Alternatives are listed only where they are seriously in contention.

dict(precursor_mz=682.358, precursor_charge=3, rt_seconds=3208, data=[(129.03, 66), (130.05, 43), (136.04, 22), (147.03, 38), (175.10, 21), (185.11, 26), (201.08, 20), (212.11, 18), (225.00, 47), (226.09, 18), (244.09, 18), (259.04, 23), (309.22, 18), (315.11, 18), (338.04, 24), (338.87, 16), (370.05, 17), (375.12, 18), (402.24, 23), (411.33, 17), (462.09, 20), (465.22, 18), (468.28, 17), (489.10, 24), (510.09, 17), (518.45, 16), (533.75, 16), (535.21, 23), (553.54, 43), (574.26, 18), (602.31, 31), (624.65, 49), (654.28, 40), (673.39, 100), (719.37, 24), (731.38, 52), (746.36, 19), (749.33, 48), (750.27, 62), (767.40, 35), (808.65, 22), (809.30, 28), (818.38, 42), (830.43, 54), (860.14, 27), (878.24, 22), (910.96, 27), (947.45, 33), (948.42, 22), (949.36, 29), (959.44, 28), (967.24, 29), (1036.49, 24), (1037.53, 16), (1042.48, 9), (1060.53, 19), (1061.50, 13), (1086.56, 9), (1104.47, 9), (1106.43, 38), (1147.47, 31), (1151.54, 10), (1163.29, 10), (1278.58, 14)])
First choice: SHLNTTLMSLEVEKDSLK (prob. 99%)
PTMs: none; Intensity explained: 37%; Bond coverage: 11 of 17; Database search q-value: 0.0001; Observed mass: 2044.052 Da; Order not shown by the fragments: S1-H2, N4-T6, E13-K14, D15-L17
Fragment annotation: 129.03 -> y1-H2O; 750.27 -> b7-NH3; 749.33 -> b7-H2O; 225.00 -> b2; 818.38 -> y7; 654.28 -> b6; 147.03 -> y1; 767.40 -> b7; 947.45 -> y8; 1147.47 -> y10; 910.96 -> y16++; 719.37 -> y6; 338.04 -> b3; 535.21 -> b5-H2O; 948.42 -> y8 isotope; 462.09 -> y4; 1060.53 -> y9; 574.26 -> y10++; 1278.58 -> y11; 1061.50 -> y9 isotope; 1042.48 -> y9-H2O

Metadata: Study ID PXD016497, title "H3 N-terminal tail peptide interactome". Source species: Xenopus laevis. Sample details: material: egg extract; extract: biotinylated H3.3 N-terminal tail peptide pull-down, streptavidin beads. The digesting enzyme was trypsin. Instrument and fragmentation method: Orbitrap Fusion, HCD. Fragment masses are of low resolution, good to about 0.5 m/z.